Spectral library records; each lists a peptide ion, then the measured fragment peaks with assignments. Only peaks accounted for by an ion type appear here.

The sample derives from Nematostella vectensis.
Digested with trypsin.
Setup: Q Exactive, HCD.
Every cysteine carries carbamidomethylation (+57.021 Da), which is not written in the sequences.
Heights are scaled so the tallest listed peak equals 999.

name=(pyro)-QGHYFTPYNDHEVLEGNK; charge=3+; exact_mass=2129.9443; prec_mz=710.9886
mass/charge | Rel. Int. | Ion
---: | ---: | ---:
1154.540 | 114 | y10+
925.468 | 133 | y8+
831.889 | 150 | y14++
814.340 | 215 | b7+
788.407 | 227 | y7+
758.356 | 294 | y13++
749.353 | 113 | y13-H2O++
736.796 | 274 | b12++
717.295 | 251 | b6+
707.831 | 624 | y12++
704.982 | 183 | precursor-H2O+++
699.296 | 508 | b6-H2O+
616.250 | 280 | b5+
588.251 | 202 | a5+
560.303 | 140 | y5+
469.183 | 595 | b4+
463.241 | 204 | y8++
447.221 | 123 | y4+
441.189 | 546 | a4+
318.178 | 273 | y3+
306.119 | 999 | b3+
278.125 | 322 | a3+
147.113 | 248 | y1+
Estimated probability: 99%

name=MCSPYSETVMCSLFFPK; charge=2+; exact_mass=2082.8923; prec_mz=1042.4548
mass/charge | Rel. Int. | Ion
---: | ---: | ---:
1792.835 | 228 | y15+
1705.799 | 441 | y14+
1608.755 | 123 | y13+
1445.675 | 476 | y12+
1358.644 | 229 | y11+
1229.605 | 409 | y10+
1128.560 | 292 | y9+
1029.488 | 576 | y8+
898.449 | 217 | y7+
887.911 | 123 | y15-H2O++
853.403 | 224 | y14++
738.426 | 122 | y6+
651.393 | 113 | y5+
538.303 | 177 | y4+
477.195 | 113 | PYSE internal
391.235 | 474 | y3+
379.110 | 399 | b3+
348.155 | 233 | SPY internal
330.143 | 202 | SPY-H2O internal
292.078 | 537 | b2+
264.083 | 110 | a2+
261.123 | 185 | PY internal
244.165 | 999 | y2+
233.128 | 337 | PY-CO internal
226.154 | 127 | y2-H2O+
185.092 | 109 | SP internal
147.113 | 197 | y1+
Estimated probability: 99%

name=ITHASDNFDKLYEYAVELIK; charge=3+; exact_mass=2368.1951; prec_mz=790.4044
mass/charge | Rel. Int. | Ion
---: | ---: | ---:
1240.682 | 400 | y10+
1127.598 | 999 | y9+
1009.510 | 511 | y17++
1001.429 | 502 | b9+
973.991 | 321 | y16++
964.535 | 647 | y8+
886.402 | 240 | b8+
885.419 | 305 | b15++ isotope
884.916 | 257 | b15++
868.399 | 173 | b8-H2O+
835.494 | 565 | y7+
752.710 | 227 | y19+++
739.340 | 199 | b7+
719.362 | 938 | y18+++ isotope
719.028 | 550 | y18+++
672.430 | 307 | y6+
625.296 | 138 | b6+
621.812 | 177 | b11++
601.391 | 197 | y5+
502.324 | 240 | y4+
423.235 | 320 | b4+
373.281 | 266 | y3+
352.197 | 547 | b3+
334.186 | 294 | b3-H2O+
293.112 | 136 | YE internal
277.155 | 140 | LY internal
260.197 | 355 | y2+
249.160 | 240 | LY-CO internal
244.129 | 198 | DK internal
239.114 | 244 | TH internal
229.118 | 133 | VE internal
215.139 | 153 | b2+
209.103 | 338 | HA internal
187.144 | 314 | y3++
Estimated probability: 99%